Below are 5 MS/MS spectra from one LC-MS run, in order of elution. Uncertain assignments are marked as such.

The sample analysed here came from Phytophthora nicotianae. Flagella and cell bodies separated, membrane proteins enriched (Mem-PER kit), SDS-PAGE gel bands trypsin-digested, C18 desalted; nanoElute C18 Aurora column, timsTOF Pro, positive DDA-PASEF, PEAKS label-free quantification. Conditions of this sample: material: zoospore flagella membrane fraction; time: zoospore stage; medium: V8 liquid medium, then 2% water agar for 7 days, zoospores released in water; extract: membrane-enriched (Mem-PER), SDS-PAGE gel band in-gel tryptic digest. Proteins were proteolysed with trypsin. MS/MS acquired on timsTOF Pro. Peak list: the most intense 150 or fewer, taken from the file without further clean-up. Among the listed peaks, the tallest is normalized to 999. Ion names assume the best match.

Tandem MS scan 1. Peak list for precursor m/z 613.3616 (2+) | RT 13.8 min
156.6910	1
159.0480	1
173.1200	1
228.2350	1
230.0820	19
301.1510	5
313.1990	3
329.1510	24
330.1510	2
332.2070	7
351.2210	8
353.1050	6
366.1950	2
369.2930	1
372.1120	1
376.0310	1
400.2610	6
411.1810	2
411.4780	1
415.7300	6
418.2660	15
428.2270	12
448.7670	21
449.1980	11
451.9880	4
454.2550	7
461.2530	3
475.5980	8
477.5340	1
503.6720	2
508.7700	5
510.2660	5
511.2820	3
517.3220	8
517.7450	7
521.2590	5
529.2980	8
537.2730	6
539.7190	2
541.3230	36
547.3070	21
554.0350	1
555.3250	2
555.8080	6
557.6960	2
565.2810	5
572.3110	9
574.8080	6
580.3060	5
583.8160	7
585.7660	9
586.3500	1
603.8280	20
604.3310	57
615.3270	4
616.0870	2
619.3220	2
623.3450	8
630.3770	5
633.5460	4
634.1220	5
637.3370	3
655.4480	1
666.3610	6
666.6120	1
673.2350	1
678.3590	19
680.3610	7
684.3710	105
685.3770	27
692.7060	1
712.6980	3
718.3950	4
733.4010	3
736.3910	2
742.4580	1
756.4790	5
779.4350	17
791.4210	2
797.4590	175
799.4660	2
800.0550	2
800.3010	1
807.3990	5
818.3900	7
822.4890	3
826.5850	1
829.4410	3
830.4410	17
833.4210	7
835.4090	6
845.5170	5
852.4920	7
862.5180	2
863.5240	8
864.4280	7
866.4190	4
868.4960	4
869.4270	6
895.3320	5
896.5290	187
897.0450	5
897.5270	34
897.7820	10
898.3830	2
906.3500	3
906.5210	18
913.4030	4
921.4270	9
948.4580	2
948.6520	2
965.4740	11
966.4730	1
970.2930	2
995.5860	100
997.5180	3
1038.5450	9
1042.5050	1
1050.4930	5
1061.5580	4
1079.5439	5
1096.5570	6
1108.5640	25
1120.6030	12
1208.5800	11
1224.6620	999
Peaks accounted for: none made
Assignment: unknown

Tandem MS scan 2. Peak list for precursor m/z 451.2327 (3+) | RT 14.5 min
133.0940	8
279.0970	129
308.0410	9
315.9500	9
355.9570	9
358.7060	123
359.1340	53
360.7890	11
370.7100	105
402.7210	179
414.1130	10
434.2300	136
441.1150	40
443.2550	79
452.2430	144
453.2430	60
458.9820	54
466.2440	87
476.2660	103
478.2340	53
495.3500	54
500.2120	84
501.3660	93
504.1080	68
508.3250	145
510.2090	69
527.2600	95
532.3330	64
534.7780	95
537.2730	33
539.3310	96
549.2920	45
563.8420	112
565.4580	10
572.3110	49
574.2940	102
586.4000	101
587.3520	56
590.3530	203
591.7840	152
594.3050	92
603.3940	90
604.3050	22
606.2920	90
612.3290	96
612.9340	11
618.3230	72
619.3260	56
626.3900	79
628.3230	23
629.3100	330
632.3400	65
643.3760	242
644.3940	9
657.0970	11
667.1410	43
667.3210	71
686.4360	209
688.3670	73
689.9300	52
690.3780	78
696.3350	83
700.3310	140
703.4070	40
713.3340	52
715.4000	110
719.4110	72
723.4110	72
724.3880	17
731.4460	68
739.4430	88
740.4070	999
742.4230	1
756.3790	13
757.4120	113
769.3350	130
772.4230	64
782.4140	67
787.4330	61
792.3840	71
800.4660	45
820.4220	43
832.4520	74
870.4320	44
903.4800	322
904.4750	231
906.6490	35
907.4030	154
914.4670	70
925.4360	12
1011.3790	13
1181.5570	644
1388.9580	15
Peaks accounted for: none made
Assignment: unknown

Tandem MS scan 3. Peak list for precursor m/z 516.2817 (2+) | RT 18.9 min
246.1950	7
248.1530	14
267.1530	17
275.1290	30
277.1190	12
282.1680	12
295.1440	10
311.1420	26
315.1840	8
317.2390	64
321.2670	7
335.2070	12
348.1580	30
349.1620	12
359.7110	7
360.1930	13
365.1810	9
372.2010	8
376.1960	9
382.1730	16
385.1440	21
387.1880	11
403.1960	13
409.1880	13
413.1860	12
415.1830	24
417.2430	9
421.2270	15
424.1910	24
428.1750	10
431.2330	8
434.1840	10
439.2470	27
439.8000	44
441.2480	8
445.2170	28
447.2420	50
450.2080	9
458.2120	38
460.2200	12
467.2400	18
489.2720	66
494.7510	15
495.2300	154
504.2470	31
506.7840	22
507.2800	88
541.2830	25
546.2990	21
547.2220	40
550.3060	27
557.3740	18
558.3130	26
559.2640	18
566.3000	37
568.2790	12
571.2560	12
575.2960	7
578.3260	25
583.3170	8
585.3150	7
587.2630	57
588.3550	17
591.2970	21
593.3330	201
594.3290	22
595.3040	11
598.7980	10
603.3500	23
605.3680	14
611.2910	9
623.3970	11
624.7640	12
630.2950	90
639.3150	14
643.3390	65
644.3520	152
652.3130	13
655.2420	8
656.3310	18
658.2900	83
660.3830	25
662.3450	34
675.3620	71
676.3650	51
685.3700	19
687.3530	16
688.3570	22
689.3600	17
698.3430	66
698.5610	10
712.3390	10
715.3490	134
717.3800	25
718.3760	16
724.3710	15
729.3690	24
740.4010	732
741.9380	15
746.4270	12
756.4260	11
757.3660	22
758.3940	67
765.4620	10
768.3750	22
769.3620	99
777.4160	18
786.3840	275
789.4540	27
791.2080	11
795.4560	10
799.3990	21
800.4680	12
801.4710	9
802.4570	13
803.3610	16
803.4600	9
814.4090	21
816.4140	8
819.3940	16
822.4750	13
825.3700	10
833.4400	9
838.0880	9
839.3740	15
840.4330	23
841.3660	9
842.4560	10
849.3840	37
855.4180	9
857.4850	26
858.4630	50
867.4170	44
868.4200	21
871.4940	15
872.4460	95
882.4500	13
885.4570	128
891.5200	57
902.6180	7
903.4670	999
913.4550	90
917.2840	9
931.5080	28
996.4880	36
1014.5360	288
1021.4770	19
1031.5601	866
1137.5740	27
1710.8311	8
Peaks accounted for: 593.3330 = y5, 740.4010 = y6, 903.4670 = y7, 715.3490 = b5, 786.3840 = b6, 885.4570 = b7, 421.2270 = b3-H2O, 768.3750 = b6-H2O, 769.3620 = b6-NH3, 687.3530 = a5, 758.3940 = a6, 507.2800 = prec-H2O^2+, 1031.5601 = prec, 267.1530 = FF-CO internal, 277.1190 = FE internal, 295.1440 = FF internal, 311.1420 = YF internal, 348.1580 = FEA internal, 424.1910 = FFE internal, 458.2120 = YFF internal, 495.2300 = FFEA internal, 349.1620 = FEA internal 13C
Assignment: KYFFEAVK
ID confidence: 95%
Calculated monoisotopic mass: 1030.5488 Da
Bond coverage: 6 of 7

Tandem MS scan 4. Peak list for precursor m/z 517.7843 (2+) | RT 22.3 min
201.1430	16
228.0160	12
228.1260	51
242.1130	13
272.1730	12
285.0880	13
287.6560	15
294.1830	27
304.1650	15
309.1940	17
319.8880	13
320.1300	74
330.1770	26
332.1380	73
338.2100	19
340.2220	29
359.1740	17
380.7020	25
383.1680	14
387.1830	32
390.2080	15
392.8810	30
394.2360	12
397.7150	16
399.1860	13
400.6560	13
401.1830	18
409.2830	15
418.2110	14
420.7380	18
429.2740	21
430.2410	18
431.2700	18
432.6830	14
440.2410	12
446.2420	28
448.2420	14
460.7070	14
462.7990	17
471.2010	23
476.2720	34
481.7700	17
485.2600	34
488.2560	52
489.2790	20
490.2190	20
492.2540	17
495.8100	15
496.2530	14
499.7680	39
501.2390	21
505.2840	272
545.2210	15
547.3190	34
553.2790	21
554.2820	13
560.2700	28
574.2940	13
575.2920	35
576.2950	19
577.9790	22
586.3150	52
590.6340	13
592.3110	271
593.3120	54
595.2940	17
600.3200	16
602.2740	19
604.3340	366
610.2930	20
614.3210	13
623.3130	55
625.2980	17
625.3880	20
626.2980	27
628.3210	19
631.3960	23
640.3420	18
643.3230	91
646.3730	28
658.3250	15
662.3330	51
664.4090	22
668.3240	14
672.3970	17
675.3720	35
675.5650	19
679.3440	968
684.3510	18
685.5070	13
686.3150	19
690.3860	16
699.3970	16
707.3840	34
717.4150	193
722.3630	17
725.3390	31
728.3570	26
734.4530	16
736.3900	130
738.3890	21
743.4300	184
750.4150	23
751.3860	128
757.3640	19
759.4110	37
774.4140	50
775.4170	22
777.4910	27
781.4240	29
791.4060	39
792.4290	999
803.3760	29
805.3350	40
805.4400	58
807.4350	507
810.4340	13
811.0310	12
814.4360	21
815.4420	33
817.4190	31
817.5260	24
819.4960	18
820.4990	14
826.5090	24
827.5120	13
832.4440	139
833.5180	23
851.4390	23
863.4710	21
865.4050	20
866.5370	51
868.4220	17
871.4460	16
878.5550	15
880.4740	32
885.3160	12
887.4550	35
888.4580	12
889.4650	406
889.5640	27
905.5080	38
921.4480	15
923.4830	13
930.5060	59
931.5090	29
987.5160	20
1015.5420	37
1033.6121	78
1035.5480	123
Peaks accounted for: 294.1830 = y2, 505.2840 = y4, 592.3110 = y5, 679.3440 = y6, 792.4290 = y7, 905.5080 = y8, 488.2560 = y4-NH3, 287.6560 = y5-H2O^2+, 774.4140 = y7-H2O, 338.2100 = b3-H2O, 359.1740 = PNF internal, 593.3120 = y5 13C, 775.4170 = y7-H2O 13C
Assignment: ELLSSPNFK
ID confidence: 95%
Calculated monoisotopic mass: 1033.5444 Da
Bond coverage: 6 of 8

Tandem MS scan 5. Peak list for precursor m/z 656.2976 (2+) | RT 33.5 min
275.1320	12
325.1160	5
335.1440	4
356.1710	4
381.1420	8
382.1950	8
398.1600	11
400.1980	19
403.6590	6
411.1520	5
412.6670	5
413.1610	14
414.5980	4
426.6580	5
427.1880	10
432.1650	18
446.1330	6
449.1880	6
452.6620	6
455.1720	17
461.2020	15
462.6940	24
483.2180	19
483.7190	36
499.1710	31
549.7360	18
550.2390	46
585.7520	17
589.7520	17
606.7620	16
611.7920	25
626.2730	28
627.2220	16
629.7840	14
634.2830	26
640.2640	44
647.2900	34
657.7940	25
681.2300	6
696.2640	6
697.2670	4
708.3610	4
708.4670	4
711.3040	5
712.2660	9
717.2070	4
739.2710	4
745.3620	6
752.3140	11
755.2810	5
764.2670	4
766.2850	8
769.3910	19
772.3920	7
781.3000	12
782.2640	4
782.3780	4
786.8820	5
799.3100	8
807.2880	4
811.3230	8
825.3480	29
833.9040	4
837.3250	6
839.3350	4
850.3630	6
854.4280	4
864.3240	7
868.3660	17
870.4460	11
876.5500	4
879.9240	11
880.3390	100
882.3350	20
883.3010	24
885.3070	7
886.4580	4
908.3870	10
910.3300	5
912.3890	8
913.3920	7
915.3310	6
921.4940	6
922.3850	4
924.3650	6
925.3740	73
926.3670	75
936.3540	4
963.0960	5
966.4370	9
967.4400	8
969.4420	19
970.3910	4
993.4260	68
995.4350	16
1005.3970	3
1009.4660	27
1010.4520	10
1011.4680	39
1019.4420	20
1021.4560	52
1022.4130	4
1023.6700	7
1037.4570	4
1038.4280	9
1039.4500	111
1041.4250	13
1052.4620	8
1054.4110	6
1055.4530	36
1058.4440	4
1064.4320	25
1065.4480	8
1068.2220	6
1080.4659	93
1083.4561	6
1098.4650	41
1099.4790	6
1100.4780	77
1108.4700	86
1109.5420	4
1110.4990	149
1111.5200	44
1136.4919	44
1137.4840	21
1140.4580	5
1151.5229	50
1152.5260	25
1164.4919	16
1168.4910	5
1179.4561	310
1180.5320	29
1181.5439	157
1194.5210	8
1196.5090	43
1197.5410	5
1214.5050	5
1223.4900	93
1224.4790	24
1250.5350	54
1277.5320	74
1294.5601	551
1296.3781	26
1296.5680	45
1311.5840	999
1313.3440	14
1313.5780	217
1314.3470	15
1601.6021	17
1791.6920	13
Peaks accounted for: none made
Assignment: no reliable match